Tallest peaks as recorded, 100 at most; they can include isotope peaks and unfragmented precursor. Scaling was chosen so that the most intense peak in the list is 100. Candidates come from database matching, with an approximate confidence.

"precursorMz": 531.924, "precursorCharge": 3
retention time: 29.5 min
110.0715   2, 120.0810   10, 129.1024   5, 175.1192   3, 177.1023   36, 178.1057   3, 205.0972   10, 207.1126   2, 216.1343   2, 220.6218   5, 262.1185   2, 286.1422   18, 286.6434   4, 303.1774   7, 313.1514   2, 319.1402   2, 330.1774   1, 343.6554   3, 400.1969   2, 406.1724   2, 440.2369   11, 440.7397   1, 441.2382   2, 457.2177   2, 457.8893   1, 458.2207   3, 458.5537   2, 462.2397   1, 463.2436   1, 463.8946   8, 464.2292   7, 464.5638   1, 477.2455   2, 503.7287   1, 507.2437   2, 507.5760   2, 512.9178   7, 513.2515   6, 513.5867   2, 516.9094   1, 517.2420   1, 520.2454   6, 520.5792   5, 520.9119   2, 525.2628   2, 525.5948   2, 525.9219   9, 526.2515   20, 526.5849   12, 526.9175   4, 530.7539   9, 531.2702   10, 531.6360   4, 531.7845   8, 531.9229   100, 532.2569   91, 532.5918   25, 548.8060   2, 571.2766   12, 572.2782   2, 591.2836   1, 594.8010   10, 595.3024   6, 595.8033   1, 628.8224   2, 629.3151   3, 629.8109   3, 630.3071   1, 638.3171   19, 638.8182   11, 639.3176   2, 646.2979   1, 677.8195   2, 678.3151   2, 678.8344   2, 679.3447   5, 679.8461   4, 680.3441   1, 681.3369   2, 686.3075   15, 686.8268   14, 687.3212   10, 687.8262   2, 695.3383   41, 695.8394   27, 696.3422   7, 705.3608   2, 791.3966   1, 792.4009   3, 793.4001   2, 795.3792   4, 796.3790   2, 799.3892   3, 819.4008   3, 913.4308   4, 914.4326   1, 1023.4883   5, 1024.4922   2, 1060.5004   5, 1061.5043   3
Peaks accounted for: 175.1192 -> y1; 303.1774 -> y2; 440.2369 -> y3; 220.6218 -> y3^2; 571.2766 -> y4; 286.1422 -> y4^2; 686.3075 -> y5; 343.6554 -> y5^2; 799.3892 -> y6; 400.1969 -> y6^2; 913.4308 -> y7; 457.2177 -> y7^2; 1060.5004 -> y8; 594.8010 -> y9^2; 638.3171 -> y10^2; 695.3383 -> y11^2; 463.8946 -> y11^3; 512.9178 -> y12^3; 205.0972 -> b2; 319.1402 -> b3; 406.1724 -> b4; 681.3369 -> b6; 795.3792 -> b7; 1023.4883 -> b9; 646.2979 -> b11^2; 629.3151 -> y10-H2O^2; 686.8268 -> y11-NH3^2; 517.2420 -> b5-NH3; 177.1023 -> a2; 525.9219 -> prec-H2O^3; 526.2515 -> prec-NH3^3; 531.9229 -> prec^3; 216.1343 -> int(SK); 262.1185 -> int(FN); 330.1774 -> int(NSK); 477.2455 -> int(FNSK); 110.0715 -> immonium H; 120.0810 -> immonium F; 178.1057 -> a2 iso1; 286.6434 -> y4^2 iso1; 441.2382 -> y3 iso1; 464.2292 -> y11^3 iso1; 464.5638 -> y11^3 iso2; 513.2515 -> y12^3 iso1; 513.5867 -> y12^3 iso2; 526.5849 -> prec-NH3^3 iso1; 526.9175 -> prec-NH3^3 iso2; 532.2569 -> prec^3 iso1; 532.5918 -> prec^3 iso2; 572.2782 -> y4 iso1; 595.3024 -> y9^2 iso1; 595.8033 -> y9^2 iso2; 629.8109 -> y10-H2O^2 iso1; 630.3071 -> y10-H2O^2 iso2; 638.8182 -> y10^2 iso1; 639.3176 -> y10^2 iso2; 695.8394 -> y11^2 iso1; 696.3422 -> y11^2 iso2; 796.3790 -> b7 iso1; 914.4326 -> y7 iso1; 1024.4922 -> b9 iso1; 1061.5043 -> y8 iso1
Leading candidate: GFNSKFNLDMHQR - high, 99%
Mods: none | Chemical formula: C69H104N22O20S | Calculated mass: 1592.7518 Da | Neutral mass: 1592.750 Da | Residues whose order the peaks leave open: none

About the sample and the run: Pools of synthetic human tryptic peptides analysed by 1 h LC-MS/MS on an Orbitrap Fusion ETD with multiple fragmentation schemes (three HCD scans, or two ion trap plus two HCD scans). Sample details: run type: standard. Fragmentation = HCD. No biological sample was used; the peptides were synthesised.